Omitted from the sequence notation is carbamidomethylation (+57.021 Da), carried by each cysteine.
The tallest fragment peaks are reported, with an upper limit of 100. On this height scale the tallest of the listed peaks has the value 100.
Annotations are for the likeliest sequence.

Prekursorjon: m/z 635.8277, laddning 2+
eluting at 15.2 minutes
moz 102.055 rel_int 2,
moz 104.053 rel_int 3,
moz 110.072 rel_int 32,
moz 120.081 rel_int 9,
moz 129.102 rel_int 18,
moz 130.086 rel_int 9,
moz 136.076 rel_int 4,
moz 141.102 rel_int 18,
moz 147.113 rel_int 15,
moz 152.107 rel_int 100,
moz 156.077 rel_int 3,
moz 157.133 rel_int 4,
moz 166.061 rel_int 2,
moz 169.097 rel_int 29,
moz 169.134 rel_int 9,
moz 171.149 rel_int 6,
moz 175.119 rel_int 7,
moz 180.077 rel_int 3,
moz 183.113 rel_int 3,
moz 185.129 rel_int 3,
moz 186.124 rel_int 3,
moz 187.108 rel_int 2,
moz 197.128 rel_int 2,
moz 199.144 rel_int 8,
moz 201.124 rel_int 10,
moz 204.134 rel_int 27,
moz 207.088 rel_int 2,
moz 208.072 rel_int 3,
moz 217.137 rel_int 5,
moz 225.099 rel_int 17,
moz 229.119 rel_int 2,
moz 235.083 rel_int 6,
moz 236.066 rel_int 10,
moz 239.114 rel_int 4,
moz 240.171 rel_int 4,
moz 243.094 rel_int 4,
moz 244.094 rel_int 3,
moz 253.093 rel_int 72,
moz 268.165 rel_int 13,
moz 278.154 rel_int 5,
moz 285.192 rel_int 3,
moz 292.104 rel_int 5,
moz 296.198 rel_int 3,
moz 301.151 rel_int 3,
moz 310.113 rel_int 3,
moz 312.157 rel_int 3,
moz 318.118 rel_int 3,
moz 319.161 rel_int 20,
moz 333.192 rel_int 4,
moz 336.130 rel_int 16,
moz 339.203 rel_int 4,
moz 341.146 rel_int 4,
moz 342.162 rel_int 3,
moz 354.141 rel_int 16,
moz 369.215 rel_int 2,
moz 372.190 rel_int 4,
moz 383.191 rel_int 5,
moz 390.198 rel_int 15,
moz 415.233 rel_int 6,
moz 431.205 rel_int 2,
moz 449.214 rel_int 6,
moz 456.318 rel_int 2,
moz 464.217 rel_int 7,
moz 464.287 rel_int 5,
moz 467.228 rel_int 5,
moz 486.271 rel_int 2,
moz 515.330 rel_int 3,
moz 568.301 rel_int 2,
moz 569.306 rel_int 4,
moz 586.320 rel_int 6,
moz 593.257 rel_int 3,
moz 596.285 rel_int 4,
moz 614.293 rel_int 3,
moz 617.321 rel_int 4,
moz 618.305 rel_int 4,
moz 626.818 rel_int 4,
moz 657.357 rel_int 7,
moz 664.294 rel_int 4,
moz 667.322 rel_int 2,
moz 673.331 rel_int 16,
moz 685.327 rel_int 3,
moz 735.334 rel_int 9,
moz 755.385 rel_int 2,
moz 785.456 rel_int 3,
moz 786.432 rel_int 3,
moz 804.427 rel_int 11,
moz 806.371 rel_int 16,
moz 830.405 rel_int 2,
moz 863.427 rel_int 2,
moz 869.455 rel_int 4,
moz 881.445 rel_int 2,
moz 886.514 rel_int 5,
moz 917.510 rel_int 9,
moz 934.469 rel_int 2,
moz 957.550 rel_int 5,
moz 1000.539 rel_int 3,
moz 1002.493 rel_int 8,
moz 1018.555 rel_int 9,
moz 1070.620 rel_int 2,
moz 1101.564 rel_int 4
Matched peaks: 110.072: Imm-H, 120.081: Imm-F, 129.102: y1-H2O, 130.086: y1-NH3, 147.113: y1, 186.124: y2-H2O, 187.108: y2-NH3, 204.134: y2, 225.099: a2, 235.083: b2-H2O, 239.114: internal-HT, 240.171: internal-AK[+68.0262]-CO, 244.094: internal-ADG, 253.093: b2, 268.165: internal-AK[+68.0262], 301.151: y3-H2O, 319.161: y3, 336.130: b3-H2O, 339.203: internal-AK[+68.0262]A, 354.141: b3, 372.190: y4-H2O, 383.191: internal-K[+68.0262]AD, 390.198: y4, 415.233: internal-FAK[+68.0262], 449.214: b4-H2O, 467.228: b4, 486.271: internal-FAK[+68.0262]A, 569.306: y10-H2O 2+, 586.320: y5, 596.285: b5-H2O, 614.293: b5, 626.818: prec-H2O 2+, 657.357: y6, 667.322: b6-H2O, 685.327: b6, 804.427: y7, 881.445: b7, 917.510: y8, 1000.539: y9-H2O, 1018.555: y9
Call: DHTLFAK[+68.0262]ADGK
Confidence: 0.99
Modified residues: crotonylation on K7 | Calculated mass: 1269.6354 Da | Error: +4.3 ppm

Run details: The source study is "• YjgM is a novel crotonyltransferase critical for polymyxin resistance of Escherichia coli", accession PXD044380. Sampled organism(s): Escherichia coli. Protease: trypsin. Note that the data were acquired on Q Exactive with HCD fragmentation.